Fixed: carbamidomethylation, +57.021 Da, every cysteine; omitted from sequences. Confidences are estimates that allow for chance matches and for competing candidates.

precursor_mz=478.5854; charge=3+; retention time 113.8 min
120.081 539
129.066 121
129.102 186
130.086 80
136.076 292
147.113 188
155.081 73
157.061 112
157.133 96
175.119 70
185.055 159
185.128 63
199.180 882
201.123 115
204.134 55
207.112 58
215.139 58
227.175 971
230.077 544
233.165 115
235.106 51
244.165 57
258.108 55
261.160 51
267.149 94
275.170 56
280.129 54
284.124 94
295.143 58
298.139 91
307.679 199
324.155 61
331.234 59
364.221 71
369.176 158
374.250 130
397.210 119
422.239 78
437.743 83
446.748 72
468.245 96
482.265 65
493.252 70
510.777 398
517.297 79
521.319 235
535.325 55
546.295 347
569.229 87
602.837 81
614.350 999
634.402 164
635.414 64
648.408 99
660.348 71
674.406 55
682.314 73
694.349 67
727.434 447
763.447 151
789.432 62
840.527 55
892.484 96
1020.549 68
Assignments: 147.113 [y_1], 374.250 [y_3], 521.319 [y_4], 261.160 [y_4²⁺], 634.402 [y_5], 763.447 [y_6], 892.484 [y_7], 446.748 [y_7²⁺], 482.265 [y_8²⁺], 1020.549 [y_9], 510.777 [y_9²⁺], 546.295 [y_10²⁺], 602.837 [y_11²⁺], 660.348 [y_12²⁺], 230.077 [b_2], 129.102 [y_1-H2O], 130.086 [y_1-NH3], 437.743 [y_7-H2O²⁺], 258.108 [internal GAE], 120.081 [imm. F]
Match: NN(deam)LAGAEELFARK (90%) or N(deam)NLAGAEELFARK (10%)
Modified residues: deamidation on N2
Explained intensity: 34%
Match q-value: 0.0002
From protein: Clathrin heavy chain 1 (CLTC, Q00610)
Position in protein: 355-367
Neutral mass: 1432.734 Da

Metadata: This one is from Homo sapiens. Protease for the digest: trypsin. The peptide ions were fragmented by HCD.